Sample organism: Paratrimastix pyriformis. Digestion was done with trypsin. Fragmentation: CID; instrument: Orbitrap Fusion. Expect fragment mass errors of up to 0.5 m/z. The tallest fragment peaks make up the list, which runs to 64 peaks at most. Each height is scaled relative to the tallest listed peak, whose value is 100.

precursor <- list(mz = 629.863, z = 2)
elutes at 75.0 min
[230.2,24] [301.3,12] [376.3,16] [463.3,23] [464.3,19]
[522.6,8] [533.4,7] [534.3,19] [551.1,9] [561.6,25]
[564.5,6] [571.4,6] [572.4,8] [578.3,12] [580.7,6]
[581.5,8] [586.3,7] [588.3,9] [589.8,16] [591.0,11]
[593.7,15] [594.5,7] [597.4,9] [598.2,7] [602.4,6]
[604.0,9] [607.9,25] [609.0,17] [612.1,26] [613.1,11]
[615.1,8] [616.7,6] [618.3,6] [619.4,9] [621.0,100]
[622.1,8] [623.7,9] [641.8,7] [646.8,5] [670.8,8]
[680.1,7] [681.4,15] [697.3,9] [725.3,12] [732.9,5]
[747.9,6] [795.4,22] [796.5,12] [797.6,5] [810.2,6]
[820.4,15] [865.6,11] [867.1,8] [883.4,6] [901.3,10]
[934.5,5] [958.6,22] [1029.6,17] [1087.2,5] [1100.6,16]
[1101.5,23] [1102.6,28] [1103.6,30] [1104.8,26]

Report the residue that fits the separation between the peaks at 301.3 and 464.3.
Between the peaks lies a gap of 163.0, matching tyrosine (Y), for which the residue mass is 163.1.

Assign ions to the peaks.
376.3 (y_1+ +K[TMT6plex]), 463.3 (y_2+ +S), 534.3 (y_3+ +A), 681.4 (y_4+ +F), 795.4 (y_5+ +N), 958.6 (y_6+ +Y), 301.3 (b_1+ +[TMT6plex]-A), 464.3 (b_2+ +Y), 578.3 (b_3+ +N), 725.3 (b_4+ +F), 883.4 (b_6+ +AS), 621.0 (parent-H2O++)

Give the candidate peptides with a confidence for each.
[TMT6plex]-AYNFASK[TMT6plex]
Confidence in the match: secure

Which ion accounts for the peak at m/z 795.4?
Ion y_5+ is the peak at m/z 795.4: the last 5 residues (NFASK), charge 1+.